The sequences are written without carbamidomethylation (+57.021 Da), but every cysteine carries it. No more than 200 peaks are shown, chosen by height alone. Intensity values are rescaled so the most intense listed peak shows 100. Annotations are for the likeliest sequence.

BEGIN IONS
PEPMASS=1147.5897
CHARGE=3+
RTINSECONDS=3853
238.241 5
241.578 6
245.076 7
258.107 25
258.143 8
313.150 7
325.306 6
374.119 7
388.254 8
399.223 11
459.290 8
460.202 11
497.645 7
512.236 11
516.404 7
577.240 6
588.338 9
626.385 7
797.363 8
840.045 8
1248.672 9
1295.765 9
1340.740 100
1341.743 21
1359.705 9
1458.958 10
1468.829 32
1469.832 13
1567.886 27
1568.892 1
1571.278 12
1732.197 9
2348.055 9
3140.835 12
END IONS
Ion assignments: 388.254 (y3+ +LQK), 459.290 (y4+ +A), 588.338 (y5+ +E), 1340.740 (y12+), 1468.829 (y13+ +K), 1567.886 (y14+ +V), 460.202 (b4+), 258.143 (y2-NH3+), 399.223 (y7-H2O++), 313.150 (b3-H2O+), 245.076 (DE internal), 258.107 (QE internal), 374.119 (DEE internal), 626.385 (PTTVVK internal), 1341.743 (y12+ M+1), 1469.832 (y13+ M+1), 1568.892 (y14+ M+1)
Matches: {"TTQELDEEIGETEPTTVVKPLTDVQVEALQK": "60%"}
Precursor neutral mass: 3439.747 Da

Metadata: The analysed material came from Schistosoma mansoni. Digestion of the proteins employed trypsin. Measurements were performed with Q Exactive HF as the instrument.